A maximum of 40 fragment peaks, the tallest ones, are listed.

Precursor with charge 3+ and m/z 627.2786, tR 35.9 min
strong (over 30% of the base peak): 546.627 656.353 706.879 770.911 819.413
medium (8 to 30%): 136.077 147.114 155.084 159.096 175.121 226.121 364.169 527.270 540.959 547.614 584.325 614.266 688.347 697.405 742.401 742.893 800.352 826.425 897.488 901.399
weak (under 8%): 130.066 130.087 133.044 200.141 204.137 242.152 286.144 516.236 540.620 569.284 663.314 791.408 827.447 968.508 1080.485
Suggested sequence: TGERPFMC[Carbamidomethyl]TWSYC[Carbamidomethyl]GK [90%]
PTMs: carbamidomethylation on C8 and carbamidomethylation on C13
Calculated mass: 1878.7851 Da
Precursor error: +15.3 ppm
Backbone bonds with an ion: 7 of 14
Source protein: Transcription factor Sp1 (SP1, P08047)
Organism: Homo sapiens
Neutral mass: 1878.814 Da
Residues whose order the peaks leave open: T1-F6, M7-C8, S11-Y12
Labelled peaks: 147.114: y1 +K, 204.137: y2 +G, 364.169: y3 +C[Carbamidomethyl], 614.266: y5 +SY, 800.352: y6 +W, 901.399: y7 +T, 688.347: b6, 1080.485: b9 +MC[Carbamidomethyl]T, 130.087: y1-NH3, 133.044: Imm-C(cam), 136.077: Imm-Y, 159.096: Imm-W

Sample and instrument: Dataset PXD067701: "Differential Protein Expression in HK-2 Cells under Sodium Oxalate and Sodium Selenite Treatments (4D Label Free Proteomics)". This sample is of Homo sapiens origin. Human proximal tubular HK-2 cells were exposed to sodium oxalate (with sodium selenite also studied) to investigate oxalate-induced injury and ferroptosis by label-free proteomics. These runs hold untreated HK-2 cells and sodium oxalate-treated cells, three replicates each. Sample conditions: strain: HK-2; material: cells. The digestion used trypsin. Setup: Q Exactive, HCD.